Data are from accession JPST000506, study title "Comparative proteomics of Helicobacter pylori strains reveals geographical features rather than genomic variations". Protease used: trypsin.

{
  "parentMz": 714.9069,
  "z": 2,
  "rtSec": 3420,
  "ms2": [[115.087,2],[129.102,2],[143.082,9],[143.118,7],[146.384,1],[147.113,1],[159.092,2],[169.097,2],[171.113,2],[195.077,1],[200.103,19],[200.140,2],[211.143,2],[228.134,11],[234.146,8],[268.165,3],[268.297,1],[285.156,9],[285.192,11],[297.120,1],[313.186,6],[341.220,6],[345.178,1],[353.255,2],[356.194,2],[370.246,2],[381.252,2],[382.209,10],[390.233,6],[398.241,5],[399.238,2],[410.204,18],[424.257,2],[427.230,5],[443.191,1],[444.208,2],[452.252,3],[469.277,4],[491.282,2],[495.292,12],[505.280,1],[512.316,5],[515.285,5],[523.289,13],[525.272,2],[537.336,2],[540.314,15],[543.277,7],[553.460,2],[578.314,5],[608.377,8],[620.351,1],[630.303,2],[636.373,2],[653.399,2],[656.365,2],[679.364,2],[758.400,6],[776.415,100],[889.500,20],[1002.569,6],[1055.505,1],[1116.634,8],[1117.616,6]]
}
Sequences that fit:
  AAGLNLIPTSTGVSK (toss-up, 55%)
  AAGINLIPTSTGVSK (toss-up, 40%)
I/L variants: identical fragment masses.
Peak annotations (best match):
mz,ion
147.113,y1
234.146,y2
390.233,y4
491.282,y5
578.314,y6
679.364,y7
776.415,y8
889.500,y9
1116.634,y11
143.082,b2
200.103,b3
313.186,b4
427.230,b5
540.314,b6
653.399,b7
129.102,y1-H2O
758.400,y8-H2O
410.204,b5-NH3
523.289,b6-NH3
636.373,b7-NH3
115.087,a2
285.192,a4
399.238,a5
512.316,a6
143.118,int. GL-CO
171.113,int. GL
200.140,int. LN-CO
211.143,int. IP
228.134,int. LN
285.156,int. GLN
341.220,int. LNL
345.178,int. STGV
356.194,int. AGLN
398.241,int. GLNL
444.208,int. PTSTG
543.277,int. PTSTGV